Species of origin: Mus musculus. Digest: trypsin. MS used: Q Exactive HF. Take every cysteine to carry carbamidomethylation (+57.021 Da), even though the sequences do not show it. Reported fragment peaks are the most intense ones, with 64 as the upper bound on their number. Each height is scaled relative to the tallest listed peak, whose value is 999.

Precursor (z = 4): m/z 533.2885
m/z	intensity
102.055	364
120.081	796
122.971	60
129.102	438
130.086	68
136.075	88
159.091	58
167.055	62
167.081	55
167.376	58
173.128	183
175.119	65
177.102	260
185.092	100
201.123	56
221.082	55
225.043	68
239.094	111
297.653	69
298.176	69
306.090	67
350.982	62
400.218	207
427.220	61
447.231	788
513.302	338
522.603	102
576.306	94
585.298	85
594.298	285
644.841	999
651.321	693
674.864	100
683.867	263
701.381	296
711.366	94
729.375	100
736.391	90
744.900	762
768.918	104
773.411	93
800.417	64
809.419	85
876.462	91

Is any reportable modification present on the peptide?
No, none.

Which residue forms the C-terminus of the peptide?
That is arginine (R).

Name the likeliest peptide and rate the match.
1) KSPSLESLSRPPSLGFGNTR, probability 99%

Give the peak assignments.
mz,ion
175.119,y1
447.231,y4
594.298,y5
297.653,y5(2+)
651.321,y6
644.841,y12(2+)
701.381,y13(2+)
744.900,y14(2+)
809.419,y15(2+)
400.218,b4
513.302,b5
729.375,b7
683.867,b13(2+)
768.918,b15(2+)
736.391,y14-NH3(2+)
800.417,y15-H2O(2+)
711.366,b7-H2O
674.864,b13-H2O(2+)
167.081,internal SP-H2O
173.128,internal SL-CO
185.092,internal SP
201.123,internal SL
298.176,internal PSL
427.220,internal PSLE
102.055,imm E
120.081,imm F

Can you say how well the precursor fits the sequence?
The computed m/z is 533.2880; the error is therefore +0.9 ppm.

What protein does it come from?
Cytospin-B (Specc1, Q5SXY1), residues 911 to 930.

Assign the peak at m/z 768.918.
The ion b15(2+) gives the peak at m/z 768.918; it corresponds to the first 15 residues (KSPSLESLSRPPSLG), charge 2+.

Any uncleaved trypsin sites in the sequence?
n = 1; after K1.